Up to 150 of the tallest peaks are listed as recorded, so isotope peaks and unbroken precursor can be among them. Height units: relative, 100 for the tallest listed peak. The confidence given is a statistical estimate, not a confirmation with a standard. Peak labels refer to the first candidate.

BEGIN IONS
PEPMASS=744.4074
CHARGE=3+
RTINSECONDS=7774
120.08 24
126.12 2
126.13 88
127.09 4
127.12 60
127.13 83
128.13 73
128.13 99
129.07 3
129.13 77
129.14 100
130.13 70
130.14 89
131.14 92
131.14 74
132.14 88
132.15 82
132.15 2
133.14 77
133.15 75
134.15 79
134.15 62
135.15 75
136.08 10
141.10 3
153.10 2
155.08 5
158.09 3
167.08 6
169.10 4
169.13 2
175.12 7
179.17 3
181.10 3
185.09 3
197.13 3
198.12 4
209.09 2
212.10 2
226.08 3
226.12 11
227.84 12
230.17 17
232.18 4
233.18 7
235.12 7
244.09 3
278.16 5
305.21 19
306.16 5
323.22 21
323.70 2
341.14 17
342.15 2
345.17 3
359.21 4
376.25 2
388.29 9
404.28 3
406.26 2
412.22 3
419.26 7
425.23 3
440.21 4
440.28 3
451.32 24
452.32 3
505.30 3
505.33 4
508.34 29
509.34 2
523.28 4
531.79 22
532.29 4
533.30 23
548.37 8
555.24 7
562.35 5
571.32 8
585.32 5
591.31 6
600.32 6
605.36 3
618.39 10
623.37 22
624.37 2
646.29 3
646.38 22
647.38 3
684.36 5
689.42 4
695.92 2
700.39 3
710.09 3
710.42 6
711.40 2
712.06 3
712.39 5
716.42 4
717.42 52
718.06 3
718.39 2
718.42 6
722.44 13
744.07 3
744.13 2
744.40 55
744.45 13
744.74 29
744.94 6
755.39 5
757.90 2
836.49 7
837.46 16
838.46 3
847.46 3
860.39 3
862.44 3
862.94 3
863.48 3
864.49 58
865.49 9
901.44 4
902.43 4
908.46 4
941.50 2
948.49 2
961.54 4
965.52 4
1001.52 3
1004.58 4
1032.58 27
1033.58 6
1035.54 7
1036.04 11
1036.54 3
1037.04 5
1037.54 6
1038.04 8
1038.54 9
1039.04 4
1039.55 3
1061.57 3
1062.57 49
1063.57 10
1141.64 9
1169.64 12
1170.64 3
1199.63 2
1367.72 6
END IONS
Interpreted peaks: 451.32 -> y1 +K[+304.2071]; 508.34 -> y2 +G; 623.37 -> y3 +D; 722.44 -> y4 +V; 837.46 -> y5 +D; 965.52 -> y6 +Q; 1062.57 -> y7 +P; 531.79 -> y7^2; 1199.63 -> y8 +H; 600.32 -> y8^2; 1367.72 -> y10 +PA; 684.36 -> y10^2; 757.90 -> y11^2 +F; 419.26 -> b1 +[+304.2071]-N; 533.30 -> b2 +N; 646.38 -> b3 +L; 717.42 -> b4 +A; 864.49 -> b5 +F; 961.54 -> b6 +P; 1032.58 -> b7 +A; 1169.64 -> b8 +H; 585.32 -> b8^2; 755.39 -> b11^2 +PQD; 862.44 -> b13^2 +VD; 605.36 -> y3-18; 948.49 -> y6-17; 523.28 -> y7-17^2; 591.31 -> y8-18^2; 700.39 -> b4-17; 847.46 -> b5-17; 505.30 -> a2; 618.39 -> a3; 689.42 -> a4; 836.49 -> a5; 1004.58 -> a7; 1141.64 -> a8; 744.40 -> precursor^3; 141.10 -> int. PA-28; 169.10 -> int. PA; 198.12 -> int. PQ-28; 226.12 -> int. PQ; 235.12 -> int. HP; 244.09 -> int. QD; 306.16 -> int. PAH; 341.14 -> int. PQD; 440.21 -> int. PQDV; 555.24 -> int. PQDVD; 646.29 -> int. PAHPQD; 120.08 -> imm F; 305.21 -> intact tag; 126.12 -> reporter; 126.13 -> reporter; 127.12 -> reporter; 127.13 -> reporter; 128.13 -> reporter; 128.13 -> reporter; 129.13 -> reporter; 129.14 -> reporter; 130.13 -> reporter; 130.14 -> reporter; 131.14 -> reporter; 131.14 -> reporter; 132.14 -> reporter; 132.15 -> reporter; 132.15 -> reporter; 133.14 -> reporter; 133.15 -> reporter; 134.15 -> reporter; 134.15 -> reporter; 135.15 -> reporter; 342.15 -> int. PQD M+1; 452.32 -> y1 M+1; 509.34 -> y2 M+1; 532.29 -> y7^2 M+1; 624.37 -> y3 M+1; 647.38 -> b3 M+1; 718.42 -> b4 M+1; 744.74 -> precursor^3 M+1; 838.46 -> y5 M+1; 862.94 -> b13^2 M+1; 865.49 -> b5 M+1; 1033.58 -> b7 M+1; 1063.57 -> y7 M+1; 1170.64 -> b8 M+1
Candidates:
1. [+304.2071]-NNLAFPAHPQDVDGK[+304.2071]: almost certain, 99%
Mods: a TMTpro tag on the N-terminus and a TMTpro tag on K15
From protein: NHS-like protein 1 (NHSL1, Q5SYE7)
Location: 526-540
Taxon: Homo sapiens
Measured neutral mass: 2230.200 Da
Residues whose order the peaks leave open: none

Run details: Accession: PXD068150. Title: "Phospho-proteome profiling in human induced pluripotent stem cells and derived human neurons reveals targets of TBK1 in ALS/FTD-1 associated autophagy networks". organism=Homo sapiens. Conditions of this sample: method: TMTpro 18-plex, Orbitrap HCD MS2. Digestion was done with trypsin. MS2 fragmentation method: HCD.